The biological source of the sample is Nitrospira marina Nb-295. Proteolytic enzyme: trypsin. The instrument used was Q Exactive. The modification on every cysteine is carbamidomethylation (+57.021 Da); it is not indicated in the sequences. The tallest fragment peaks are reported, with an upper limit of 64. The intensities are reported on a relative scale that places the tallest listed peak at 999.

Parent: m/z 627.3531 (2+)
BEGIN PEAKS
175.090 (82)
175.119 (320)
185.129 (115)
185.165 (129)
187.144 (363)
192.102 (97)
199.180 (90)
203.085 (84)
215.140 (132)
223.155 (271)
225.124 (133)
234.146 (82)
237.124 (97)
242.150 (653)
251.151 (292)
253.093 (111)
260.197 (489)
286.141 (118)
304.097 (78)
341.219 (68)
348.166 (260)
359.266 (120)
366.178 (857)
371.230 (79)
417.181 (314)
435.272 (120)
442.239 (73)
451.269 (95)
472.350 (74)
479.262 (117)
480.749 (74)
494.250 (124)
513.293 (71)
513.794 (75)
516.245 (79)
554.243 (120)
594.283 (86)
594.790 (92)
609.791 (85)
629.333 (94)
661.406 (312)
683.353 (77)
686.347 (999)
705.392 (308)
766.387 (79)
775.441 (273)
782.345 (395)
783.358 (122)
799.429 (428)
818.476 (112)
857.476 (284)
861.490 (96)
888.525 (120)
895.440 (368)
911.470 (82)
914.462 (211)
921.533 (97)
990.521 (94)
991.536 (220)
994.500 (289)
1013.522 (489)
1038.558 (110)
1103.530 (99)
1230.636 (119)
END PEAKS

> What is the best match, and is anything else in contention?
LDHICE[Methyl]IVLK [highly likely]

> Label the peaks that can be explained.
260.197  y(2)
348.166  b(3)-H2O
359.266  y(3)
366.178  b(3)
417.181  int(ICE[Methyl])
451.269  a(4)
472.350  y(4)
479.262  b(4)
513.293  y(8)^2
513.794  y(8)^2 isotope
554.243  int(HICE[Methyl])
775.441  y(6)
782.345  b(6)
888.525  y(7)
895.440  b(7)
994.500  b(8)